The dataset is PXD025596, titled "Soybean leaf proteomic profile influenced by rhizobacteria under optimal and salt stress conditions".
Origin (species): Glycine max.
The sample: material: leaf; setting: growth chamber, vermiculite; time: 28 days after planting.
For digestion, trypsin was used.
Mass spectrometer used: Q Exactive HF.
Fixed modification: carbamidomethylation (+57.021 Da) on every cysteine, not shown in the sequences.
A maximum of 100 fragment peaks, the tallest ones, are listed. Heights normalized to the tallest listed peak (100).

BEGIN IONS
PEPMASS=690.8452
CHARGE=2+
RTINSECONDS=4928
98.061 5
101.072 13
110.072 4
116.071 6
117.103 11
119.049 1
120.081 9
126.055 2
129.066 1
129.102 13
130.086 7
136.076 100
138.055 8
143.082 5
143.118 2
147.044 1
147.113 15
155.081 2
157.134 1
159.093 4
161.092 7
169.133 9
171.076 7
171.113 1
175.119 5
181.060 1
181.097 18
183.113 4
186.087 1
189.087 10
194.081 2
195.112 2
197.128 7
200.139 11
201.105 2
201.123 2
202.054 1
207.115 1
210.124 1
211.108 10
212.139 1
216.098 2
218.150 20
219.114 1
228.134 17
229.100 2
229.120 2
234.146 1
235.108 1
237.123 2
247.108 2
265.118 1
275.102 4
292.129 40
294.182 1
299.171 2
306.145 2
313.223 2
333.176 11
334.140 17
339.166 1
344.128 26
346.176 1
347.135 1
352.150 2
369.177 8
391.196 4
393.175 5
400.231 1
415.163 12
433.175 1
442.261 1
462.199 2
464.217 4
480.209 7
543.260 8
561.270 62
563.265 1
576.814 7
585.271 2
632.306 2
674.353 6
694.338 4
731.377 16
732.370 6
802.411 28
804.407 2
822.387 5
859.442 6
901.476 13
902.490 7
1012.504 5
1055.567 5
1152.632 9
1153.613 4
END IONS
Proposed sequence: STYQVAGLPMDAK (0.99)
PTMs: none | Molecular formula: C60H97N15O20S | Theoretical neutral mass: 1379.6755 Da | Error: +0.3 ppm | Matched intensity: 70% | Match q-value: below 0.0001 | Protein's organism: Glycine max | Neutral mass: 1379.676 Da | Residues the ladder does not order: S1-T2
Matched peaks: [(136.076, "immonium Y"), (561.270, "y5"), (292.129, "YQ internal"), (802.411, "y8"), (344.128, "PMD internal"), (218.150, "y2"), (334.140, "b3-H2O"), (228.134, "QV internal"), (731.377, "y7"), (147.113, "y1"), (129.102, "y1-H2O"), (901.476, "y9"), (101.072, "immonium Q"), (415.163, "PMDA internal"), (200.139, "y2-H2O"), (333.176, "y3"), (189.087, "b2"), (543.260, "y5-H2O"), (161.092, "a2"), (171.076, "b2-H2O"), (130.086, "y1-NH3"), (480.209, "b4"), (674.353, "y6"), (1012.504, "y10-NH3"), (393.175, "TYQ internal"), (464.217, "y4"), (391.196, "YQV internal"), (462.199, "b4-H2O"), (143.118, "VA-CO internal"), (201.105, "PM-CO internal"), (237.123, "TY-CO internal"), (299.171, "QVA internal"), (352.150, "b3"), (229.100, "PM internal"), (247.108, "TY-H2O internal"), (632.306, "b6-H2O"), (201.123, "y2-NH3"), (171.113, "VA internal"), (265.118, "TY internal"), (129.066, "AG internal")]